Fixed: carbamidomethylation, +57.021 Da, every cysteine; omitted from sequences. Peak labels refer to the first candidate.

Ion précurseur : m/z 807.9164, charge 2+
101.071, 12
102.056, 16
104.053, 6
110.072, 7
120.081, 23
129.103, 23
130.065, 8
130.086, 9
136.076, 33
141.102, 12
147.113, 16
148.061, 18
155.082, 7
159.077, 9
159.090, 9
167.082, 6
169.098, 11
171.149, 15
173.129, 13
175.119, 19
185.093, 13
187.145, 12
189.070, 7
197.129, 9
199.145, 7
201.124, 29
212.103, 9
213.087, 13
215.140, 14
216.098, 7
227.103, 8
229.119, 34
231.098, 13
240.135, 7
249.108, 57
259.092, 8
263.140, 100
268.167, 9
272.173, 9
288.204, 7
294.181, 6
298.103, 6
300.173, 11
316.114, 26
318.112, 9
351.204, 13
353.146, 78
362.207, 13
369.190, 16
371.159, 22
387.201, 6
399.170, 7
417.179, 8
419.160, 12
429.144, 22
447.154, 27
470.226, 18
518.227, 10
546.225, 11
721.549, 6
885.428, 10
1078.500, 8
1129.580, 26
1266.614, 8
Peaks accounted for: immonium Q (101.071) | immonium E (102.056) | y(1) (148.061) | a(2) (201.124) | b(2) (229.119) | y(2)-H2O (231.098) | y(2) (249.108) | b(8) (885.428)
Suggested sequence: VELSDVQNPAISITE
Probability: 0.75
Neutral mass: 1613.818 Da

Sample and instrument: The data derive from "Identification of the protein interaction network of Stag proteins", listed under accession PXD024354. Sample species: Homo sapiens. Conditions of this sample: strain: HCT116 RAD21-mAID-mClover OsTIR1; material: chromatin-bound protein immunoprecipitate. The digesting enzyme was trypsin. The instrument was Q Exactive. Where isotope peaks gave a fragment's charge, it was converted to its singly charged m/z.